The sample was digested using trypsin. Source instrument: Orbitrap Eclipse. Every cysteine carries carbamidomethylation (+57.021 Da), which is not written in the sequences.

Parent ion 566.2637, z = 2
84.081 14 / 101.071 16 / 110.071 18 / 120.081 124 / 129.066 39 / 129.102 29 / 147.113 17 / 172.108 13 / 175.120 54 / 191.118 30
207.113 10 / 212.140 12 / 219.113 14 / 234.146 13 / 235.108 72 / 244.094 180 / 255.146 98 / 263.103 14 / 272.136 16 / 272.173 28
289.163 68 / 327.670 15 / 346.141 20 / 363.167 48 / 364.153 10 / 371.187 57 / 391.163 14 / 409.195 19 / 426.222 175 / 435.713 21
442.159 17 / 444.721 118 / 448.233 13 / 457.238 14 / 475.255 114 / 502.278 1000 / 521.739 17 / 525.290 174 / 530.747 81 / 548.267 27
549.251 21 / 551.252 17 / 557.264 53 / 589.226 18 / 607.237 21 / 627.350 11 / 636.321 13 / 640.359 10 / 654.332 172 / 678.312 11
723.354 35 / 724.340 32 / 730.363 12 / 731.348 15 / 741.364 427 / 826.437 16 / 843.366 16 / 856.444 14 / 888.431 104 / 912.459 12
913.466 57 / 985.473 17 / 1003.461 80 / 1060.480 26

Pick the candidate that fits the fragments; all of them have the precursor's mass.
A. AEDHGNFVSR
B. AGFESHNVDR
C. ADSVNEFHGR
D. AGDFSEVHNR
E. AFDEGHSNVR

The answer is AGDFSEVHNR, option D. Match counts for b and y ions: 3 for A, 5 for B, 3 for C, 18 for D and 5 for E.

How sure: 99%
Explained peaks: a2+ (101.071) | imm H (110.071) | imm F (120.081) | b2+ (129.066) | y1+ (175.120) | internal FS-CO (207.113) | internal FS (235.108) | b3+ (244.094) | internal DF (263.103) | y2-NH3+ (272.136) | y2+ (289.163) | y5++ (327.670) | internal FSE-H2O (346.141) | a4+ (363.167) | internal FSE (364.153) | y6++ (371.187) | b4+ (391.163) | y3-NH3+ (409.195) | y3+ (426.222) | y7-H2O++ (435.713) | y7++ (444.721) | y9-H2O++ (521.739) | y4+ (525.290) | y9++ (530.747) | prec-H2O++ (557.264) | b6-H2O+ (589.226) | b6+ (607.237) | y5-H2O+ (636.321) | y5+ (654.332) | y6-H2O+ (723.354) | y6-NH3+ (724.340) | y6+ (741.364) | b8+ (843.366) | y7+ (888.431) | y8+ (1003.461) | y9+ (1060.480)